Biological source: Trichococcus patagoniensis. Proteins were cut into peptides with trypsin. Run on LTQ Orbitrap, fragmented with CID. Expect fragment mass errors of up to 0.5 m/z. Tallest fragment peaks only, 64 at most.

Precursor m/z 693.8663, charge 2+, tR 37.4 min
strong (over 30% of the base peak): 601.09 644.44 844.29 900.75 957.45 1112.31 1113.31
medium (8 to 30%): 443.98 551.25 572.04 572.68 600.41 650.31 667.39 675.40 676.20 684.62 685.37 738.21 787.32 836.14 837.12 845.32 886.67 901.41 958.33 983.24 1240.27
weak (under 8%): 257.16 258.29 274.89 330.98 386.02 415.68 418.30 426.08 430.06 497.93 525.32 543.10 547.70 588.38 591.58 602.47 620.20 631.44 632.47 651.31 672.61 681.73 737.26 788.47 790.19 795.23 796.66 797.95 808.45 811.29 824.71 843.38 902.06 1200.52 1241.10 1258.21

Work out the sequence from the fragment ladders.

The neutral mass is 1385.718 Da for the 2+ precursor at m/z 693.8663.

For the y series, read from the C-terminus and start from water plus a proton (19.018):
y2 274.89: +255.87 = perhaps K/Q + K/Q
y4 551.25: +276.36 = maybe E + F, or E + M(+15.99), or L/I + Y; order not shown
y5 650.31: +99.06 = V
y6 787.32: +137.01 = H
y7 844.29: +56.97 = G
y8 957.45: +113.16 = L/I
y10 1200.52: +243.07 = maybe D + K/Q, or E + N, or G + W, or R + S; order not shown
From the last y ion to the whole peptide (MH+): 186.21 = maybe W, or A + D, or E + G, or S + V; order not shown

b ions: N-terminus first, starting mass one proton (1.007):
b ion 430.06: +429.05 = residues left unassigned
b ion 543.10: +113.04 = L/I
b ion 600.41: +57.31 = G
b ion 737.26: +136.85 = H
b ion 836.14: +98.88 = V
b ion 983.24: +147.10 = F
b ion 1112.31: +129.07 = E
b ion 1240.27: +127.96 = K/Q
From the final b ion to the whole peptide (MH+ minus water): 128.44 = K/Q

Result: {186.21}{243.07}LGHVFE(K/Q)(K/Q), incomplete where a mass is shown. Read L as L or I.

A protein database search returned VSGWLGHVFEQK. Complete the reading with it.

The gap of 186.21 is VS, calculated 186.100.
The gap of 243.07 is GW, calculated 243.101.
Whole peptide: calculated 1385.709 Da, measured 1385.718.

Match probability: 99%
Assigned peaks:
- y2-H2O, 257.16
- y2, 274.89
- y3-H2O, 386.02
- b4, 430.06
- b5-H2O, 525.32
- b5, 543.10
- y4, 551.25
- y9^2+, 572.68
- b6, 600.41
- y10^2+, 601.09
- y11^2+, 644.44
- y5, 650.31
- y5 iso1, 651.31
- precursor-H2O^2+, 684.62
- b7, 737.26
- y6, 787.32
- y6 iso1, 788.47
- b8, 836.14
- b8 iso1, 837.12
- y7, 844.29
- y7 iso1, 845.32
- y8, 957.45
- y8 iso1, 958.33
- b9, 983.24
- b10, 1112.31
- b10 iso1, 1113.31
- y10, 1200.52
- b11, 1240.27
- b11 iso1, 1241.10